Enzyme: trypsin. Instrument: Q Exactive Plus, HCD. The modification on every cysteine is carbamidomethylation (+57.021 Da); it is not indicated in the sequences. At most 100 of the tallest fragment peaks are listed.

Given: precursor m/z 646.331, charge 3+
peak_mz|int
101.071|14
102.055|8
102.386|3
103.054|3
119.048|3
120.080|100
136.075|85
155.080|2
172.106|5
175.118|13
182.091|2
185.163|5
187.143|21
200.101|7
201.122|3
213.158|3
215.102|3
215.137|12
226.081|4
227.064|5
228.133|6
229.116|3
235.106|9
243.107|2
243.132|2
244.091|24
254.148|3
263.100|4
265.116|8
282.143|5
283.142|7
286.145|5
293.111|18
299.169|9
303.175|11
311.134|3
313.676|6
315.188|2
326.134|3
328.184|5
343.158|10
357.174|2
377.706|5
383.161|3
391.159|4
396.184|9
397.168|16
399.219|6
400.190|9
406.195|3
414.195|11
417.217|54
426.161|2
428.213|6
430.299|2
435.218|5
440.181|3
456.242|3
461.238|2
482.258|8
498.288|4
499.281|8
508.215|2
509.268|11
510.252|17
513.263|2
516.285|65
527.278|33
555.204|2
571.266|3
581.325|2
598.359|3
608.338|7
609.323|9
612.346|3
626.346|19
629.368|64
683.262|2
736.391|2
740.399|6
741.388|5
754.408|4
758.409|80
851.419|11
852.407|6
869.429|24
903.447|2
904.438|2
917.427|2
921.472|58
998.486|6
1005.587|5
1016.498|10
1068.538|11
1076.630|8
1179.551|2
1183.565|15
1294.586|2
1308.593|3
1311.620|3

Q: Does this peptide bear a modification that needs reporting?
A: None to report.

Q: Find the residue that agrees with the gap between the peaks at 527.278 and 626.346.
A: With a residue mass of 99.068, valine (V) matches the gap of 99.068.

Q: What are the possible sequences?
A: QAVDIVQDFYELVNQR (confidence 0.99)

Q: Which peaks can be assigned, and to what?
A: a1 101.071, imm E 102.055, imm F 120.080, imm Y 136.075, a2 172.106, y1 175.118, b2-H2O 182.091, internal IV-CO 185.163, b2 200.101, internal DI-CO 201.122, internal IV 213.158, internal VD 215.102, internal EL-CO 215.137, internal VQ 228.133, internal DI 229.116, internal DF-CO 235.106, internal NQ 243.107, internal EL 243.132, internal QD 244.091, internal DF 263.100, internal YE-CO 265.116, b3-NH3 282.143, internal FY-CO 283.142, internal YE 293.111, b3 299.169, y2 303.175, internal FY 311.134, y5++ 315.188, internal VDI 328.184, internal VQD 343.158, internal QDF 391.159, b4-H2O 396.184, b4-NH3 397.168, internal AVDI 399.219, y3-NH3 400.190, internal YEL 406.195, b4 414.195, y3 417.217, internal DFY 426.161, internal FYE 440.181, internal DIVQ 456.242, y7++ 461.238, a5 499.281, b5-H2O 509.268, b5-NH3 510.252, y4 516.285, b5 527.278, internal DFYE 555.204, b6-H2O 608.338, b6-NH3 609.323, y5-NH3 612.346, b6 626.346, y5 629.368, b7-H2O 736.391, y6-H2O 740.399, y6-NH3 741.388, b7 754.408, y6 758.409, b8-H2O 851.419, b8-NH3 852.407, b8 869.429, y7-NH3 904.438, y7 921.472, b9-H2O 998.486, b9 1016.498, y8 1068.538, b10 1179.551, y9 1183.565, y10-NH3 1294.586, b11 1308.593, y10 1311.620

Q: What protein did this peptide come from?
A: SnoaL-like domain-containing protein (Mp_4g06800, A0AAF6B758), residues 81 to 96 (not unique: other genes encoding it, 1).

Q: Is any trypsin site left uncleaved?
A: Zero.